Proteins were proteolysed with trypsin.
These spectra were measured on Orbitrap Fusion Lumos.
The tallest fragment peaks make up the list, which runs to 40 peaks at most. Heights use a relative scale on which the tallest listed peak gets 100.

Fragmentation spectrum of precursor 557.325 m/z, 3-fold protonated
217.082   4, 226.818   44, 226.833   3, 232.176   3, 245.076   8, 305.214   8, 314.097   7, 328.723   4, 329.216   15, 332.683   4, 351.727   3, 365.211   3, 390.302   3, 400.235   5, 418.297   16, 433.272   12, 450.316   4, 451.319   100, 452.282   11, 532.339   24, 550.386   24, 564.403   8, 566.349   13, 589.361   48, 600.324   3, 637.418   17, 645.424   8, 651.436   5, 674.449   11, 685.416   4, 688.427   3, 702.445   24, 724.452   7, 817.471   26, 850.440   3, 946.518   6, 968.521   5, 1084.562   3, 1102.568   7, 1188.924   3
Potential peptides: {"[TMTpro]-LNGIDESSVK[TMTpro]": 0.99}
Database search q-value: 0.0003 | Order taken from the database: none
Peak assignments:
217.082   4 internal ES, 226.818   44 unassigned, 226.833   3 unassigned, 232.176   3 unassigned, 245.076   8 internal DE, 305.214   8 intact tag, 314.097   7 unassigned, 328.723   4 unassigned, 329.216   15 unassigned, 332.683   4 unassigned, 351.727   3 unassigned, 365.211   3 unassigned, 390.302   3 a1, 400.235   5 unassigned, 418.297   16 b1, 433.272   12 unassigned, 450.316   4 unassigned, 451.319   100 y1, 452.282   11 unassigned, 532.339   24 b2, 550.386   24 y2, 564.403   8 unassigned, 566.349   13 unassigned, 589.361   48 b3, 600.324   3 unassigned, 637.418   17 y3, 645.424   8 unassigned, 651.436   5 unassigned, 674.449   11 a4, 685.416   4 b4-NH3, 688.427   3 unassigned, 702.445   24 b4, 724.452   7 y4, 817.471   26 b5, 850.440   3 unassigned, 946.518   6 b6, 968.521   5 y6, 1084.562   3 unassigned, 1102.568   7 b8-H2O, 1188.924   3 unassigned